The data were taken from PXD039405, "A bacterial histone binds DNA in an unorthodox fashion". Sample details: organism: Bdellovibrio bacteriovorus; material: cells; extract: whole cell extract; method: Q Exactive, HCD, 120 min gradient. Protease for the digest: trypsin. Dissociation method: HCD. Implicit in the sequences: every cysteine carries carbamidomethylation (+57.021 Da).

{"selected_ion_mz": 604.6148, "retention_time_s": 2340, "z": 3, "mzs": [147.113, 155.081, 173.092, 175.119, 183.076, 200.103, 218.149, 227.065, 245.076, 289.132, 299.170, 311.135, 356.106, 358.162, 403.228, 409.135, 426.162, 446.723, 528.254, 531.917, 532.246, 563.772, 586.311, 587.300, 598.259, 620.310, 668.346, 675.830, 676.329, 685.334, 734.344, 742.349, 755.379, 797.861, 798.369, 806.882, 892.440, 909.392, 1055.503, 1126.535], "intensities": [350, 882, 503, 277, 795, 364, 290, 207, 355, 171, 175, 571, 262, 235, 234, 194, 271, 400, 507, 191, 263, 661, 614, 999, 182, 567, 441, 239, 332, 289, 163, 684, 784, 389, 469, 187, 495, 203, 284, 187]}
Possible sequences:
1. EAQDELAYHSHQNAAK (very high)
PTMs: none; Formula: C76H114N24O28; Theoretical neutral mass: 1810.8234 Da; Error: -0.5 ppm; Share of listed intensity explained: 62%; Cleavages seen: 10 of 15; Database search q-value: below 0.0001; From protein: Acetyl-CoA acetyltransferase (B9G79_08785, A0A1Z3N869); Location: 195-210; Species: Bdellovibrio bacteriovorus; Precursor neutral mass: 1810.823 Da
Assignments:
* 147.113 = y1
* 173.092 = a2
* 183.076 = b2-18
* 200.103 = internal AQ
* 218.149 = y2
* 227.065 = internal DE-18
* 245.076 = internal DE
* 311.135 = b3-18
* 358.162 = internal DEL
* 403.228 = y4
* 426.162 = b4-18
* 446.723 = y8(2+)
* 528.254 = y9(2+)
* 563.772 = y10(2+)
* 620.310 = y11(2+)
* 668.346 = y6
* 675.830 = y12-18(2+)
* 676.329 = y12-17(2+)
* 742.349 = y13(2+)
* 755.379 = y7
* 892.440 = y8
* 1055.503 = y9
* 1126.535 = y10